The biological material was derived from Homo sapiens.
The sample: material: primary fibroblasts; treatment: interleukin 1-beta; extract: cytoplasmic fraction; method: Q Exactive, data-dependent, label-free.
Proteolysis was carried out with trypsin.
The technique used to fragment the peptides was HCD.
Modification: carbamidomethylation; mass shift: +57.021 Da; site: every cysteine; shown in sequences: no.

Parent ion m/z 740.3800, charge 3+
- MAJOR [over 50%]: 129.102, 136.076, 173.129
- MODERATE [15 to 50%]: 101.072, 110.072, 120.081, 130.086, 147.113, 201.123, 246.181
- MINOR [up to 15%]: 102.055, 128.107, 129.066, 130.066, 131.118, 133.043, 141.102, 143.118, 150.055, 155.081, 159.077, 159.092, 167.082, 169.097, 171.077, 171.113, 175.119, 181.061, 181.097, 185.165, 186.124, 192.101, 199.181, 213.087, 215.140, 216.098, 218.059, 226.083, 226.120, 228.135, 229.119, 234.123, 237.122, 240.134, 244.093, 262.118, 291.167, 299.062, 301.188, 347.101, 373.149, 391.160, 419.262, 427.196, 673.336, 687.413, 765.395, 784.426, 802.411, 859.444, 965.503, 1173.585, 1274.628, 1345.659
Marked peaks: y1+ at 147.113, y3+ at 291.167, y4+ at 419.262, y7+ at 802.411, y8+ at 859.444, y11+ at 1173.585, y12+ at 1274.628, y13+ at 1345.659, y13++ at 673.336, y15++ at 765.395, b2+ at 201.123, y1-H2O+ at 129.102, y1-NH3+ at 130.086, a2+ at 173.129, internal-VA-CO at 143.118, internal-TG at 159.077, internal-VA at 171.113, internal-KG at 186.124, internal-EN-CO at 216.098, internal-EN-H2O at 226.083, internal-VE at 229.119, internal-NF-CO at 234.123, internal-EN at 244.093, internal-NF at 262.118, internal-ENF-H2O at 373.149, internal-ENF at 391.160, immonium E at 102.055, immonium F at 120.081, immonium Y at 136.076
Leading candidate: TVENFVALATGEKGYGYKGSK [near certain]
Calculated monoisotopic mass: 2218.1270 Da
Precursor error: -4.0 ppm
Taxon: Homo sapiens
Order not shown by the fragments: T1-V2, E3-V6, A7-L8, G11-K13, Y15-Y17, G19-S20